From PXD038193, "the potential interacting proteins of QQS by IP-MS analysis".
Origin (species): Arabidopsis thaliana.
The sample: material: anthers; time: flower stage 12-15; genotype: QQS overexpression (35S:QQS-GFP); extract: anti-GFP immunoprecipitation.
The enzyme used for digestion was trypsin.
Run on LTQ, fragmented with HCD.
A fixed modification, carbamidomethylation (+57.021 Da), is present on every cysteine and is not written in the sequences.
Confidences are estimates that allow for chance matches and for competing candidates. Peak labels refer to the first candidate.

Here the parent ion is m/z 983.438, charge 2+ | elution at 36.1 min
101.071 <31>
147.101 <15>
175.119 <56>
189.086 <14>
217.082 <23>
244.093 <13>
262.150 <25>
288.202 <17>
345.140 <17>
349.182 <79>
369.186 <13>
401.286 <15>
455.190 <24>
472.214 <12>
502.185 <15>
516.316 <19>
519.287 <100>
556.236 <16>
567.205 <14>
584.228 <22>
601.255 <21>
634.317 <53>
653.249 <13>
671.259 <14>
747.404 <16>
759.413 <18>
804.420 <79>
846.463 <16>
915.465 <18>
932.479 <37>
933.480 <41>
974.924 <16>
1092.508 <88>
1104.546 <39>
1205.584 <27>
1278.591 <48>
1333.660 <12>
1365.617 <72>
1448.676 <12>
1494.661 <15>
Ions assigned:
  175.119 y1 +R
  262.150 y2 +S
  349.182 y3 +S
  519.287 y5 +GL
  634.317 y6 +D
  747.404 y7 +L
  804.420 y8 +G
  932.479 y9 +Q
  1092.508 y10 +C
  1278.591 y11 +W
  1365.617 y12 +S
  1494.661 y13 +E
  472.214 b5
  601.255 b6 +E
  455.190 b5-NH3
  584.228 b6-NH3
  671.259 b7-NH3
  974.924 parent-NH3 2+
  189.086 ES-CO internal
  217.082 ES internal
  244.093 NE internal
  101.071 immonium Q
  933.480 y9 iso1
Sequences that fit: {"VGSNNESWCQGLDGLSSR": "99%"}
Molecular formula: C79H124N26O31S
Intensity explained: 75%
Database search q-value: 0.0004
Neutral mass: 1964.861 Da
Termini: one end was not made by the enzyme